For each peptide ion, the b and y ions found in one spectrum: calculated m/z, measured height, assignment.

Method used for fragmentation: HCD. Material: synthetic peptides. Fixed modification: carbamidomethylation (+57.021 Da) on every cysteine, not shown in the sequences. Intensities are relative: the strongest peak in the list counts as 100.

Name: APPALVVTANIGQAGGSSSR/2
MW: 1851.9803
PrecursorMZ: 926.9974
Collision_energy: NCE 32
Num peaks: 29
169.097 29 b2
175.119 4 y1
262.151 2 y2
266.150 31 b3
337.187 27 b4
349.183 2 y3
450.271 32 b5
493.237 2 y5
549.340 32 b6
550.258 8 y6
621.295 8 y7
648.408 14 b7
749.354 3 y8
749.456 4 b8
806.375 36 y9
820.493 3 b9
842.952 2 y18++
891.479 42 y19++
919.459 15 y10
934.536 2 b10
1033.502 32 y11
1047.620 2 b11
1104.539 37 y12
1205.587 92 y13
1304.655 100 y14
1403.724 64 y15
1516.808 24 y16
1587.845 11 y17
1684.898 60 y18

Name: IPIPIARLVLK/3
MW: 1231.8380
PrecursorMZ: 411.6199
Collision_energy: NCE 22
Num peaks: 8
147.113 2 y1
211.144 14 b2
324.228 2 b3
455.316 64 y8++
487.331 1 b9++
511.858 21 y9++
560.384 100 y10++
909.624 10 y8

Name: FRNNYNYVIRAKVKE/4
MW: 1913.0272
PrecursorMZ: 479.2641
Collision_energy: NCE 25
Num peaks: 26
148.060 6 y1
266.635 9 b4++
276.155 12 y2
304.177 4 b2
314.875 3 y8+++
348.167 15 b5++
365.732 4 y6++
369.229 11 y9+++
375.224 4 y3
405.188 12 b6++
407.243 4 y10+++
418.220 8 b3
422.274 64 y7++
461.598 10 y11+++
471.246 28 b11+++
471.808 80 y8++
486.720 5 b7++
532.263 69 b4
553.340 100 y9++
589.660 5 y14+++
610.362 98 y10++
691.893 4 y11++
695.326 13 b5
809.369 9 b6
843.541 1 y7
972.432 1 b7

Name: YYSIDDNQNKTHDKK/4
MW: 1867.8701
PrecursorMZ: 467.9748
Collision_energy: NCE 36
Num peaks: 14
147.113 45 y1
275.208 100 y2
327.134 27 b2
390.235 36 y3
414.166 9 b3
527.294 36 y4
556.794 27 y9++
614.307 27 y10++
628.341 45 y5
671.821 82 y11++
728.363 9 y12++
756.436 18 y6
771.879 18 y13++
870.479 27 y7

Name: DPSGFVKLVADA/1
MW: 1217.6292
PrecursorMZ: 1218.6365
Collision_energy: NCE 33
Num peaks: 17
213.087 3 b2
276.119 2 y3
300.119 3 b3
357.140 16 b4
375.187 2 y4
504.209 82 b5
603.277 100 b6
616.366 51 y6
715.435 13 y7
731.372 22 b7
844.456 86 b8
919.525 5 y9
943.525 65 b9
1006.557 3 y10
1014.562 32 b10
1103.609 41 y11
1129.589 15 b11

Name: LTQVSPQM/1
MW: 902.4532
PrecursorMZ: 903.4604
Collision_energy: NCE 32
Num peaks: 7
215.139 14 b2
278.117 17 y2
343.198 33 b3
375.170 100 y3
442.266 12 b4
462.202 32 y4
529.298 7 b5

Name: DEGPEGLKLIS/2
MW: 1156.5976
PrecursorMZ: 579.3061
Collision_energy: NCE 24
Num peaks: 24
106.050 17 y1
219.134 22 y2
245.077 25 b2
302.098 10 b3
332.218 3 y3
399.151 2 b4
413.701 5 b8++
428.761 30 y8++
457.271 36 y9++
460.313 13 y4
470.243 48 b9++
521.793 1 y10++
526.785 36 b10++
528.194 4 b5
573.397 3 y5
585.215 2 b6
630.419 11 y6
698.299 11 b7
759.461 3 y7
826.394 22 b8
856.514 11 y8
913.535 23 y9
939.478 100 b9
1052.562 18 b10

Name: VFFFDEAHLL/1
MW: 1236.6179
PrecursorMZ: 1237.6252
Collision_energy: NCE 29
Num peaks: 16
245.186 2 y2
247.144 9 b2
382.245 62 y3
394.213 9 b3
453.282 18 y4
541.281 3 b4
582.325 12 y5
656.308 5 b5
697.352 10 y6
785.350 12 b6
844.420 8 y7
856.388 28 b7
991.488 9 y8
993.446 100 b8
1106.531 72 b9
1138.557 3 y9

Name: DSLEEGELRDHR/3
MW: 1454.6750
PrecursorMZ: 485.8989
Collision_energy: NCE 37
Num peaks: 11
175.119 29 y1
203.066 12 b2
312.178 100 y2
316.150 1 b3
348.699 6 y5++
427.205 2 y3
441.731 11 y7++
506.252 14 y8++
570.773 25 y9++
627.315 10 y10++
1029.485 2 b9

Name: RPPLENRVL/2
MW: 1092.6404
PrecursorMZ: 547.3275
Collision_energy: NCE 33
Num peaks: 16
132.102 8 y1
231.170 5 y2
254.161 14 b2
387.271 3 y3
420.751 8 y7++
432.246 60 b7++
464.298 10 b4
469.277 40 y8++
481.780 16 b8++
501.314 36 y4
593.341 41 b5
630.357 4 y5
707.383 11 b6
743.441 6 y6
840.494 34 y7
937.547 100 y8

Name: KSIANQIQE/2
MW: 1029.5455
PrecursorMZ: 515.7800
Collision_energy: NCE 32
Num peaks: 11
148.060 40 y1
257.653 8 b5++
276.119 31 y2
321.682 19 b6++
329.218 11 b3
389.203 6 y3
400.255 15 b4
514.298 14 b5
642.357 100 b6
755.441 52 b7
883.500 15 b8

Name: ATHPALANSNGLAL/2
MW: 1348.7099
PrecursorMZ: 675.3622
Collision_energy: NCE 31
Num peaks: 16
132.102 19 y1
173.092 3 b2
203.139 52 y2
310.151 18 b3
432.222 8 b9++
478.241 10 b5
489.244 4 b10++
517.754 74 b11++
591.325 16 b6
609.815 4 b13++
662.362 20 b7
776.405 19 b8
863.437 8 b9
977.480 8 b10
1034.501 100 b11
1147.585 26 b12

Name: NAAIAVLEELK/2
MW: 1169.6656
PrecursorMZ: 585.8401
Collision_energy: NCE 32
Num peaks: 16
147.113 9 y1
186.087 100 b2
257.124 96 b3
260.197 13 y2
370.208 14 b4
389.239 11 y3
441.246 5 b5
457.781 1 y8++
518.282 18 y4
540.314 3 b6
631.366 29 y5
730.435 33 y6
801.472 96 y7
914.556 58 y8
985.593 49 y9
1056.630 2 y10

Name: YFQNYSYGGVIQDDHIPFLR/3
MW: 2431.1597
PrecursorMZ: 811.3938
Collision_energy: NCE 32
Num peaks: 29
175.119 11 y1
288.203 2 y2
311.139 15 b2
391.737 1 y6++
435.271 3 y3
439.198 9 b3
532.324 100 y4
553.241 5 b4
570.793 5 y9++
627.336 13 y10++
645.408 12 y5
676.870 2 y11++
705.380 8 y12++
716.304 5 b5
733.891 23 y13++
782.467 21 y6
815.423 18 y14++
858.939 22 y15++
897.494 14 y7
940.471 9 y16++
997.492 7 y17++
1012.521 16 y8
1061.521 3 y18++
1140.580 25 y9
1253.664 19 y10
1352.732 3 y11
1409.754 3 y12
1466.775 9 y13
1716.870 1 y15